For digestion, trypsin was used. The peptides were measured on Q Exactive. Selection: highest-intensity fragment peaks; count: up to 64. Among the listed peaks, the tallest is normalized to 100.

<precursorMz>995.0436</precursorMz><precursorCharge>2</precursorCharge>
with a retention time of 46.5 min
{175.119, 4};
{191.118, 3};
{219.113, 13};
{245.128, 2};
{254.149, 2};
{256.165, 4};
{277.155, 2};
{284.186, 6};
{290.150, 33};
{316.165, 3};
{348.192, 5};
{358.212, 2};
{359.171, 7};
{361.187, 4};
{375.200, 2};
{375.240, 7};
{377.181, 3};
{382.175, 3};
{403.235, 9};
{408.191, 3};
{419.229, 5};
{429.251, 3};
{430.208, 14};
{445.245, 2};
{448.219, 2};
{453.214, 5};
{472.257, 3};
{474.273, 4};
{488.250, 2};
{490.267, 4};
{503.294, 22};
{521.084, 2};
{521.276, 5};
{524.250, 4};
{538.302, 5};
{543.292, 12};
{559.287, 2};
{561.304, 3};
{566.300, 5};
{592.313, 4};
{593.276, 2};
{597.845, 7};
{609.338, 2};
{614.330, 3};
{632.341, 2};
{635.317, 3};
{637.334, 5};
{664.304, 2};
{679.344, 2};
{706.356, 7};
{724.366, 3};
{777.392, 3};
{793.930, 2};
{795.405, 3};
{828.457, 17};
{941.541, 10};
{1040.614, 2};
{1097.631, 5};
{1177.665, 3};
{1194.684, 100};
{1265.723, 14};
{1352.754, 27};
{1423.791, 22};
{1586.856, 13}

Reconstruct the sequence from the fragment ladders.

Precursor m/z = 995.0436, charge = 2+, neutral mass = 1988.073 Da.

From a start of water plus a proton (19.018), the y ions read from the C-terminal end:
y1 175.119: +156.101 = R
y3 375.200: +200.081 = possibly A + E
y4 503.294: +128.094 = K
y? 828.457: +325.163 = an unread stretch
y? 941.541: +113.084 = L/I
y? 1040.614: +99.073 = V
y? 1097.631: +57.017 = G
y? 1194.684: +97.053 = P
y? 1265.723: +71.039 = A
y? 1352.754: +87.031 = S
y? 1423.791: +71.037 = A
y? 1586.856: +163.065 = Y
Last y ion to MH+: 402.22 = an unread stretch

From a start of one proton (1.007), the b ions read from the N-terminal end:
b2 219.113: +218.106 = possibly A + F
b3 290.150: +71.037 = A
b4 403.235: +113.085 = L/I
b5 566.300: +163.065 = Y
b6 637.334: +71.034 = A
b7 724.366: +87.032 = S
b8 795.405: +71.039 = A

Partial sequence: <gap 218.106>ALYASAPGVL<gap 325.163>K<gap 200.081>R. Mass does not tell L from I, so L stands for either.

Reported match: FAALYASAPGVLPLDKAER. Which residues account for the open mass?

218.106: FA, 218.106 by calculation
325.163: PLD, 325.164 by calculation
200.081: AE, 200.080 by calculation
Peptide mass: 1988.073 Da (calculated).

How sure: confident
What each peak is: 175.119 [y1], 191.118 [a2], 219.113 [b2], 254.149 [internal PGV], 256.165 [internal AAL], 277.155 [internal LY], 290.150 [b3], 348.192 [internal ALY], 375.200 [y3], 375.240 [a4], 403.235 [b4], 419.229 [internal AALY], 503.294 [y4], 538.302 [a5], 566.300 [b5], 597.845 [y11^2], 609.338 [a6], 637.334 [b6], 706.356 [b7-H2O], 724.366 [b7], 777.392 [b8-H2O], 793.930 [y15^2], 795.405 [b8], 828.457 [y7], 941.541 [y8], 1040.614 [y9], 1097.631 [y10], 1177.665 [y11-NH3], 1194.684 [y11], 1265.723 [y12], 1352.754 [y13], 1423.791 [y14], 1586.856 [y15]